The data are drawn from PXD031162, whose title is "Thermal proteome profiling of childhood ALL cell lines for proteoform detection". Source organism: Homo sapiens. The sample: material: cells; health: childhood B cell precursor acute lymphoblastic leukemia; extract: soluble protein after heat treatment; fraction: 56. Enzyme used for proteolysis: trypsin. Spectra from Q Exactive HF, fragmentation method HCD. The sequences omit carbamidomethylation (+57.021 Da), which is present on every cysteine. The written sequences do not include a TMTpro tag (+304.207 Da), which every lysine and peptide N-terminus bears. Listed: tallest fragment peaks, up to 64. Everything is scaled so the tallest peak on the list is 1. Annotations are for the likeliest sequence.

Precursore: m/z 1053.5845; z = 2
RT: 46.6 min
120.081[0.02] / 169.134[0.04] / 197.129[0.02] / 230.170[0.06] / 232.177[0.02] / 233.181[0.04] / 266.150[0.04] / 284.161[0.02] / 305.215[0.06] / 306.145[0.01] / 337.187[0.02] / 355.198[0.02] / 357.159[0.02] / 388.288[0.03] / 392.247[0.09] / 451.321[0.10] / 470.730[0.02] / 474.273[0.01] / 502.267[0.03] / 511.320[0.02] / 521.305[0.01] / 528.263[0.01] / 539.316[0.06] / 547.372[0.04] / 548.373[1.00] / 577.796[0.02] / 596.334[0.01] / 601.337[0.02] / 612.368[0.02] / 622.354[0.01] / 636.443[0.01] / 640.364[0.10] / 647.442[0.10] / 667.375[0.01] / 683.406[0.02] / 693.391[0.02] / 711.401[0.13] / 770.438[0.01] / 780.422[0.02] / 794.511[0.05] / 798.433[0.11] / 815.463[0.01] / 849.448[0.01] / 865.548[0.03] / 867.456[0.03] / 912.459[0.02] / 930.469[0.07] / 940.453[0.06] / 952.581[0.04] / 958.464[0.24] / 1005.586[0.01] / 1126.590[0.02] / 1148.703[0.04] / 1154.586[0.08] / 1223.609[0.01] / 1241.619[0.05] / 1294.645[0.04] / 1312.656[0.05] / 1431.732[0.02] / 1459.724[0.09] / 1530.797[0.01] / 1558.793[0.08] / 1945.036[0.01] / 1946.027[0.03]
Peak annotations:
451.321 y1
548.373 y2
647.442 y3
794.511 y4
865.548 y5
952.581 y6
1148.703 y8
392.247 b1
539.316 b2
640.364 b3
711.401 b4
798.433 b5
958.464 b6
1154.586 b8
1241.619 b9
1312.656 b10
1459.724 b11
1558.793 b12
849.448 y13-NH3^2
521.305 b2-H2O
622.354 b3-H2O
693.391 b4-H2O
780.422 b5-H2O
940.453 b6-H2O
1223.609 b9-H2O
1294.645 b10-H2O
511.320 a2
612.368 a3
683.406 a4
770.438 a5
930.469 a6
1126.590 a8
1431.732 a11
1530.797 a12
169.134 int PV-CO
197.129 int PV
266.150 int PVS-H2O
284.161 int PVS
306.145 int SAF
355.198 int PVSA
357.159 int CPV
502.267 int PVSAF
601.337 int PVSAFV
120.081 Imm-F
305.215 tag ion
Putative peptide: SFTASCPVSAFVPK (0.99)
Mods: only the fixed ones
Formula: C84[13C]14H154N18[15N]4O26S
Monoisotopic mass: 2105.1476 Da
Mass error: +3.2 ppm
Bonds covered: 12 of 13
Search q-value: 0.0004
Source protein: Oxaloacetate tautomerase FAHD1, mitochondrial (FAHD1, Q6P587)
Species: Homo sapiens
Precursor neutral mass: 2105.154 Da
Order taken from the database: P7-V8